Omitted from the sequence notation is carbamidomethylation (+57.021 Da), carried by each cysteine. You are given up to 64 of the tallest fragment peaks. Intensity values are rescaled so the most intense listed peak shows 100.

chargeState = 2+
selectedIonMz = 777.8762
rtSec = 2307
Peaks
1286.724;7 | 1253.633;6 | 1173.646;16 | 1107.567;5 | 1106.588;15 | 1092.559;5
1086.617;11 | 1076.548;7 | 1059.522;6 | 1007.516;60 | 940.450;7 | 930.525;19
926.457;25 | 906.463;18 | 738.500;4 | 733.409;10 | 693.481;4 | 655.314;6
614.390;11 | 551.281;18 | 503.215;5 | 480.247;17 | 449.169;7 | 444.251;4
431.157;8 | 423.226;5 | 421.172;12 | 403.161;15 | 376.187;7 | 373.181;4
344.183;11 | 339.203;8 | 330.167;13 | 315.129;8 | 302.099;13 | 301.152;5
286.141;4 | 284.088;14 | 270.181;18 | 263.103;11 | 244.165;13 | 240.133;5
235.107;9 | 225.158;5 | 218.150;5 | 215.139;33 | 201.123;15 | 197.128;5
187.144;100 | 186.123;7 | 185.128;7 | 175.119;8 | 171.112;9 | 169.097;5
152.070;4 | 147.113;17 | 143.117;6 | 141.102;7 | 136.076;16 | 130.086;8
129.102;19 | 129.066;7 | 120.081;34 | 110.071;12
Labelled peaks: y10 1007.52, Imm-F 120.08, y1-H2O 129.10, y9 906.46, y5 551.28, y1 147.11, y4 480.25, y11 1106.59, b3-H2O 284.09, b3 302.10, a4 421.17, b4-H2O 431.16, y1-NH3 130.09, b4 449.17, y12 1253.63, y3 423.23
Peptide call: EGDFVTGANIAGFEK
Confidence in the match: 0.99
Also possible: none found
Mods: none
Elemental formula: C69H103N17O24
Theoretical neutral mass: 1553.7362 Da
Matched intensity: 34%
Protein: Glutamate dehydrogenase (HMP0721_0785, E6MFM4)
Taxon: Pseudoramibacter alactolyticus

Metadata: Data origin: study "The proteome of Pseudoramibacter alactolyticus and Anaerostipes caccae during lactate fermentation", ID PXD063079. The study's record names Anaerostipes caccae and Pseudoramibacter alactolyticus. The proteins had been digested by trypsin. MS instrument: Q Exactive | fragmentation: HCD.